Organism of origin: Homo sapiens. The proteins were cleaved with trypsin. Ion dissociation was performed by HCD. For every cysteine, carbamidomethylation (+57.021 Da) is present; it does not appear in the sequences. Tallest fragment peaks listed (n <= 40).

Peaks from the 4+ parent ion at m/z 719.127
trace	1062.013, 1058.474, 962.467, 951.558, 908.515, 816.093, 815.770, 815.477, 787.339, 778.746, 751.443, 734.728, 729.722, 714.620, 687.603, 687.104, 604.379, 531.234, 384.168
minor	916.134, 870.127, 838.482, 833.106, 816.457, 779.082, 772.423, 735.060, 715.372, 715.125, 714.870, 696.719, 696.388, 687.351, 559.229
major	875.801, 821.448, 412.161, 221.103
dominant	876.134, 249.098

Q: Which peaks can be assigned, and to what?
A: 604.379 = y5; 751.443 = y6; 838.482 = y7; 951.558 = y8; 815.477 = y13^2+; 908.515 = y15^2+; 696.388 = y17^3+; 734.728 = y18^3+; 772.423 = y19^3+; 821.448 = y20^3+; 875.801 = y21^3+; 249.098 = b2; 412.161 = b3; 559.229 = b4; 787.339 = b6; 1058.474 = b8; 1062.013 = b17^2+; 221.103 = a2; 384.168 = a3; 531.234 = a4; 714.620 = prec-18^4+; 714.870 = prec-17^4+; 696.719 = y17^3+ isotope; 715.125 = prec-17^4+ isotope; 715.372 = prec-17^4+ 2nd isotope; 735.060 = y18^3+ isotope; 876.134 = y21^3+ isotope

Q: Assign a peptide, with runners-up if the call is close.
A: [-17.0265]-QHYFIDRDGEIFRYVLSFLRTSK (confidence 0.99)